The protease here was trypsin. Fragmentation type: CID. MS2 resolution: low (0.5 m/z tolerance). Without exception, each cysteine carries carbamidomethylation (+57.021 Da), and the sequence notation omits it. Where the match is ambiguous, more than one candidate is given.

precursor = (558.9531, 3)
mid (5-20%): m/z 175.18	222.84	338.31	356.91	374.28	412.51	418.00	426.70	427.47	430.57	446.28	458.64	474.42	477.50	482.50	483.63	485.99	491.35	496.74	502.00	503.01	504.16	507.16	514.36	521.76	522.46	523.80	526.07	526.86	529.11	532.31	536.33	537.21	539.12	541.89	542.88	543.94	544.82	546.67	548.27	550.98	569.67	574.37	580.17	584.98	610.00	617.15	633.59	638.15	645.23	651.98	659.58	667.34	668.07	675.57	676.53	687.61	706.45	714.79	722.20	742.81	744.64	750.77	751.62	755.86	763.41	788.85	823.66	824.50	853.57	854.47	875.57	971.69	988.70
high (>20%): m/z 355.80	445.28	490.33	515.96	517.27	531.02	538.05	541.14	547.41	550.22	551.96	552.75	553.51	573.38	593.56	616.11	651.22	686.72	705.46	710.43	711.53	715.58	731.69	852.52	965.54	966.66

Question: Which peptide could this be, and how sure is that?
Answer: FRADSQFLHQAAQR
Probability: 99%

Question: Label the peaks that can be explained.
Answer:
175.18  y1
355.80  y6 2+
374.28  y3
412.51  y7 2+
426.70  b7 2+
445.28  y4
446.28  y4 13C
474.42  b8-H2O 2+
485.99  y8 2+
490.33  b4
491.35  b4 13C
550.22  y9 2+
551.96  b9 2+
573.38  y5
574.37  y5 13C
593.56  y10 2+
616.11  b10 2+
651.22  y11 2+ or b11 2+
686.72  y12 2+ or b12 2+
705.46  b6
706.45  b6 13C
710.43  y6
711.53  y6 13C
823.66  y7
852.52  b7
853.57  b7 13C
965.54  b8
966.66  b8 13C